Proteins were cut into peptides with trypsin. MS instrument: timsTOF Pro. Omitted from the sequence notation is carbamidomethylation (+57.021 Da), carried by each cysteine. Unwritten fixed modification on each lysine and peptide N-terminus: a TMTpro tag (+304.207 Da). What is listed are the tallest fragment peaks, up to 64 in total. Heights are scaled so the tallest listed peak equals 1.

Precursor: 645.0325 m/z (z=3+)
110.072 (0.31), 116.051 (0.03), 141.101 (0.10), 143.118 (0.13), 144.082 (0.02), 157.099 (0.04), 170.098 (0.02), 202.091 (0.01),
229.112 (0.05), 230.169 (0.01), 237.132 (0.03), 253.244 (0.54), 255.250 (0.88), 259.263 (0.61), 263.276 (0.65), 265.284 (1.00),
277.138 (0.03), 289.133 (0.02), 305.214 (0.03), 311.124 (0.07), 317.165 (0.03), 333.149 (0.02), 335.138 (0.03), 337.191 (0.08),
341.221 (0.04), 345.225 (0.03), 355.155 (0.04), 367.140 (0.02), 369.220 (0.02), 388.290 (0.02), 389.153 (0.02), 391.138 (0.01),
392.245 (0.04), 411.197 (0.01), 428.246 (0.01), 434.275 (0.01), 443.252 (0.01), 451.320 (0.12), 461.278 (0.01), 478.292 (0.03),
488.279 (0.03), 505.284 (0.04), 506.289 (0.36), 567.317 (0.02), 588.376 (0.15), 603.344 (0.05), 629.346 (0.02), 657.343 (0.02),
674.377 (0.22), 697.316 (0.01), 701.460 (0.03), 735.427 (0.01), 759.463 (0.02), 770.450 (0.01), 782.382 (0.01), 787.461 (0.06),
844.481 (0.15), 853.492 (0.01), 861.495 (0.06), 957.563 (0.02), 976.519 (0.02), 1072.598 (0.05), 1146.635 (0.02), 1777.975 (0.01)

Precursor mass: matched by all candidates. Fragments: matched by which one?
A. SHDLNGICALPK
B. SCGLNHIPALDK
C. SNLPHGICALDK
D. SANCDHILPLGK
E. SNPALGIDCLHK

E = SNPALGIDCLHK. Matching b and y ions: 2 for A, 2 for B, 4 for C, 2 for D and 14 for E.

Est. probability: 0.99
Annotated peaks: 110.072 (imm H) | 305.214 (tag ion) | 392.245 (b1) | 451.320 (y1) | 478.292 (a2) | 488.279 (b2-H2O) | 506.289 (b2) | 588.376 (y2) | 603.344 (b3) | 657.343 (b4-NH3) | 674.377 (b4) | 701.460 (y3) | 759.463 (a5) | 787.461 (b5) | 844.481 (b6) | 861.495 (y4) | 957.563 (b7) | 976.519 (y5) | 1072.598 (b8) | 1146.635 (y7)